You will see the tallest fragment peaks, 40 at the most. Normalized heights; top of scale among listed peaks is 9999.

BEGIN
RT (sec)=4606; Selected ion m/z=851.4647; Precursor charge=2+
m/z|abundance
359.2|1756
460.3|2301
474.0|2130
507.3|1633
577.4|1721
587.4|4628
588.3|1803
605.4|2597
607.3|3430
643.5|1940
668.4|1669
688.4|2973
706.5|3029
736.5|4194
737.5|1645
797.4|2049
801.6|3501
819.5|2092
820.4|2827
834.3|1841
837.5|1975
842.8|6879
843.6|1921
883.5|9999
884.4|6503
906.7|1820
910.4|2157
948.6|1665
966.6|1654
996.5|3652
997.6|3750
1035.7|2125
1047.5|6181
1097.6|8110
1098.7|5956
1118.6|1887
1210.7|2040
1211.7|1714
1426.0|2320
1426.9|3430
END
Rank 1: LYGGTLTLFEFTLAR (prob. 0.99)
Formula: C81H124N18O22
Monoisotopic mass: 1700.9138 Da
Mass error: +0.6 ppm
Backbone bonds with an ion: 9 of 14
Identified fragments: 359.2: y3, 460.3: y4, 577.4: a6, 587.4: b6-H2O, 588.3: b6-H2O M+1, 605.4: b6, 607.3: y5, 688.4: b7-H2O, 706.5: b7, 736.5: y6, 737.5: y6 M+1, 801.6: b8-H2O, 819.5: b8, 842.8: p-H2O(2+), 883.5: y7, 884.4: y7 M+1, 948.6: b9-H2O, 966.6: b9, 996.5: y8, 1097.6: y9, 1098.7: y9 M+1, 1210.7: y10, 1211.7: y10 M+1, 1426.0: y13

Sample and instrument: Taxonomy: Cutibacterium granulosum DSM 20700. The peptides result from digestion with trypsin. Fragmentation was carried out by CID, with Orbitrap Fusion Lumos as the instrument. The fragment scans are low resolution (about ±0.5 m/z).